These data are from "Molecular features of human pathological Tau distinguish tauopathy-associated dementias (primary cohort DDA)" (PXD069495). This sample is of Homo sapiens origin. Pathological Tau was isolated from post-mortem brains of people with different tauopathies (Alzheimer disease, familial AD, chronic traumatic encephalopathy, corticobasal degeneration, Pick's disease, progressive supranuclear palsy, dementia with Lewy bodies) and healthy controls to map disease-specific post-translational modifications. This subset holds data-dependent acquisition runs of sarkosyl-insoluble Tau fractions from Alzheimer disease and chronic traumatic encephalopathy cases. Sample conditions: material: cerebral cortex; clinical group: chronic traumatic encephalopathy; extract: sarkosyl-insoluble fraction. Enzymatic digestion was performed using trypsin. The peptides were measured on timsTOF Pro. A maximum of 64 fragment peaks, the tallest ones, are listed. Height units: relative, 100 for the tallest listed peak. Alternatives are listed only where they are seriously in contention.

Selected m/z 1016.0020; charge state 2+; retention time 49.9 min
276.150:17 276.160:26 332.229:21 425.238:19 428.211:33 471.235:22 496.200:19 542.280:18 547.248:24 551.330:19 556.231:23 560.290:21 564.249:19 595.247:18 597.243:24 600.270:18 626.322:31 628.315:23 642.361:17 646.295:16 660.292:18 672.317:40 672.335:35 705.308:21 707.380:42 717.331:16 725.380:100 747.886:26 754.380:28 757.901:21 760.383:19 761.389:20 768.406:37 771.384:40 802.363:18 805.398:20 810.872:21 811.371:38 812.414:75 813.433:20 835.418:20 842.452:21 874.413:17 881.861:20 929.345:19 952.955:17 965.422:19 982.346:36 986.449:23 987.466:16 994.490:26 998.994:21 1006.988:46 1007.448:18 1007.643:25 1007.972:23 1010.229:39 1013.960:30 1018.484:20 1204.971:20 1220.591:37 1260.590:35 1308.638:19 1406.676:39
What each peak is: no ion series assigned
Best candidate: no peptide assigned